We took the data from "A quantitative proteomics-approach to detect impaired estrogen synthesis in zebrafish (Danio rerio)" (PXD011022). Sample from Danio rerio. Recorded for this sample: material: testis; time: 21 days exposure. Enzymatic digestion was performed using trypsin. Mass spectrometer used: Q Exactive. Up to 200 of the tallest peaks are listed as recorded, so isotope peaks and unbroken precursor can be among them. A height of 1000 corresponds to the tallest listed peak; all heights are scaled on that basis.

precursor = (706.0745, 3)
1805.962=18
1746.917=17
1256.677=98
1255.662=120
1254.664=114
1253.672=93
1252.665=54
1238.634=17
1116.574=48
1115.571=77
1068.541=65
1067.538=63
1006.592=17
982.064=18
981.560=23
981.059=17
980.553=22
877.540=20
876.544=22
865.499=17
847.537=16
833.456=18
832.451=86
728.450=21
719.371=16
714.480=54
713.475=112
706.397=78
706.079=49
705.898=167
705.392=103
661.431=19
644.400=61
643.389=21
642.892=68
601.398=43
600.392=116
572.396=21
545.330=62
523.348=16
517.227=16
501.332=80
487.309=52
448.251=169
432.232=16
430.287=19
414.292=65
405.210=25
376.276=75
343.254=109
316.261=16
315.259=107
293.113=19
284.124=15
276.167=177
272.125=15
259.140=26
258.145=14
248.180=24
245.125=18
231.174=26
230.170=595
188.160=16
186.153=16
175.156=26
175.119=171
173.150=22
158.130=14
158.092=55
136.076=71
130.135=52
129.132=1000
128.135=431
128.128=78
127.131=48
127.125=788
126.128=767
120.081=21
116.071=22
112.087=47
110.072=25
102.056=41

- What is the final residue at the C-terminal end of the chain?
  Residue: arginine (R).

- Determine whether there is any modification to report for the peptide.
  Yes, the peptide bears a TMT 6/10/11-plex tag on the N-terminus and a TMT 6/10/11-plex tag on K5.

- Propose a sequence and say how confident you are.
  [+229.1629]-IAMVK[+229.1629]PADLGVDVSSR
Match probability: 0.99
Close rivals: none in contention

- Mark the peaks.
  112.09: imm R-NH3, 126.13: reporter, 127.13: reporter, 127.13: reporter, 128.13: reporter, 128.14: reporter, 129.13: reporter, 130.14: reporter, 158.09: y1-NH3, 175.12: y1, 230.17: intact tag, 231.17: intact tag 13C, 245.13: y2-NH3, 272.13: int(GVD), 284.12: int(PAD), 315.26: a1, 316.26: a1 13C, 343.25: b1, 414.29: b2, 448.25: y4, 501.33: b5 2+, 545.33: b3, 642.89: b8 2+, 643.39: b8 2+ 13C, 644.40: b4, 706.08: precursor 3+, 719.37: y7, 832.45: y8, 833.46: y8 13C, 1115.57: y11, 1116.57: y11 13C
Probably mixed in: [+229.1629]-ISGLIYEETR/2 at m/z 705.39, with 276.17: y2, 405.21: y3, 430.29: b2, 487.31: b3, 600.39: b4, 713.48: b5, 876.54: b6, 1067.54: y9